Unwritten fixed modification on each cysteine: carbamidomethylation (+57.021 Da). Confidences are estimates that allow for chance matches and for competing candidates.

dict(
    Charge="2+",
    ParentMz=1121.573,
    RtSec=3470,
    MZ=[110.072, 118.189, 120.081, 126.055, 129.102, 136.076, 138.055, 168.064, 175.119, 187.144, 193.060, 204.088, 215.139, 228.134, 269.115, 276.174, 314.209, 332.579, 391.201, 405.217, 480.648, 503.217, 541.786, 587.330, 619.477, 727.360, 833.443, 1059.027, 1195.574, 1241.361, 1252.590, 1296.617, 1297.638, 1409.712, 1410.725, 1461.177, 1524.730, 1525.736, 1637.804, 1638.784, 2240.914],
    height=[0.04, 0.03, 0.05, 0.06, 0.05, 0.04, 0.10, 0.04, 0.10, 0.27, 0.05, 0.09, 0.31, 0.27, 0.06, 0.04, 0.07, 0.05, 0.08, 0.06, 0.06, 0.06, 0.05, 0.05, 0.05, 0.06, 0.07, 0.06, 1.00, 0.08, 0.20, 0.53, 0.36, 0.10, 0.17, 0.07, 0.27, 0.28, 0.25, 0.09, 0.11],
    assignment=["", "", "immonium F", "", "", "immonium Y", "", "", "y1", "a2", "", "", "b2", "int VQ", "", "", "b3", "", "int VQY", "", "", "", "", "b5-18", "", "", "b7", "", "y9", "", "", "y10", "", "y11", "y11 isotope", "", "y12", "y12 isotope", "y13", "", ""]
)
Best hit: TIVQYLDLTPNQEYLFER
P(correct): 90%
Lower-ranked matches: none close
Mods: none
Calculated mass: 2241.1317 Da
Explained intensity: 67%
Protein's organism: Homo sapiens
Stretches of unproven order: T1-I2, Q4-Y5, P10-E17

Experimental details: The specimen is from Homo sapiens. Fragment ions were generated by HCD.